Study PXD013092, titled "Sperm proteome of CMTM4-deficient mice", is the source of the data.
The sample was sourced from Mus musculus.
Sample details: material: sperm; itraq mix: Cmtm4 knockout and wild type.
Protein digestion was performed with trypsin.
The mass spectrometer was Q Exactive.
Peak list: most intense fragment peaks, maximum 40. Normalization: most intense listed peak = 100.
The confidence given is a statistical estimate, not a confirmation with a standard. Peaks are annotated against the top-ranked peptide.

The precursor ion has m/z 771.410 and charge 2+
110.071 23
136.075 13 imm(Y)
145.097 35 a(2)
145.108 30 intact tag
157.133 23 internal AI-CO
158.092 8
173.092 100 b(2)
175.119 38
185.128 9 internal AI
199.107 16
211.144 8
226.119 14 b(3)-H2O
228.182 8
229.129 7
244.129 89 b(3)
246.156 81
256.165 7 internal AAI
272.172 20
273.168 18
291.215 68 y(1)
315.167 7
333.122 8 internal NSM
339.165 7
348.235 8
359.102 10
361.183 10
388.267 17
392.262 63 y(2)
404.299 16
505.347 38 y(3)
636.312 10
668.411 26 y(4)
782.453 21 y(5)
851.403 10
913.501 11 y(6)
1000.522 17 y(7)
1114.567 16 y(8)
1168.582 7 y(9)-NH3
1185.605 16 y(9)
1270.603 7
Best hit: TAAIANSMNYLTK[+144.1021]
Confidence in the match: 99%
Modifications: an iTRAQ 4-plex tag on K13
Elemental formula: C64[13C]3H112N17[15N]O21S
Monoisotopic mass: 1540.8041 Da
Intensity explained: 65%
Backbone bonds with an ion: 11 of 12
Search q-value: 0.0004
From protein: UDP-glucose:glycoprotein glucosyltransferase 1 (Uggt1, Q6P5E4)
Taxon: Mus musculus
Neutral mass: 1540.805 Da